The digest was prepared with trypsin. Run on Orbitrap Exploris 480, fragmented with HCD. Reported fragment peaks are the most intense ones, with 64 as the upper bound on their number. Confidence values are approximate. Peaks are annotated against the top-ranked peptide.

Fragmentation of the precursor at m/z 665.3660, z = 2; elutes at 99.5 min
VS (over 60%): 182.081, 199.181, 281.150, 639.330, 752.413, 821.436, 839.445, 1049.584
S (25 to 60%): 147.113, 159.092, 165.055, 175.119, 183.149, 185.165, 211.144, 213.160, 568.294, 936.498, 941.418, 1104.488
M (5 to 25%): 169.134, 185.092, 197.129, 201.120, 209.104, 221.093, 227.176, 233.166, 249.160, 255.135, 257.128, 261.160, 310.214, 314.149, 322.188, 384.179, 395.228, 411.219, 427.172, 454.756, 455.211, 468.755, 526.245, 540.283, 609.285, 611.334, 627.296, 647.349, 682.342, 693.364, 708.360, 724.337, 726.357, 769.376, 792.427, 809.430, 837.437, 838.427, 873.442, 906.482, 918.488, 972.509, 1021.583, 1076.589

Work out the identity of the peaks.
y1 = 182.081 | PI-CO internal = 183.149 | SP internal = 185.092 | a2 = 185.165 | HA internal = 209.104 | PI internal = 211.144 | b2 = 213.160 | y2 = 281.150 | PIV internal = 310.214 | HAL internal = 322.188 | b8-H2O++ = 411.219 | VSMH internal = 455.211 | b9++ = 468.755 | b5 = 568.294 | a6 = 611.334 | b6 = 639.330 | b7 = 752.413 | b8-H2O = 821.436 | b8 = 839.445 | b9-H2O = 918.488 | b9 = 936.498 | a10 = 1021.583 | b10 = 1049.584

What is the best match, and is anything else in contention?
1. IVSMHALSPIVY, almost certain

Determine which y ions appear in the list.
y1 and y2.

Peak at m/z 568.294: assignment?
m/z: 568.294 | Ion: b5 | Description: the first 5 residues (IVSMH), charge 1+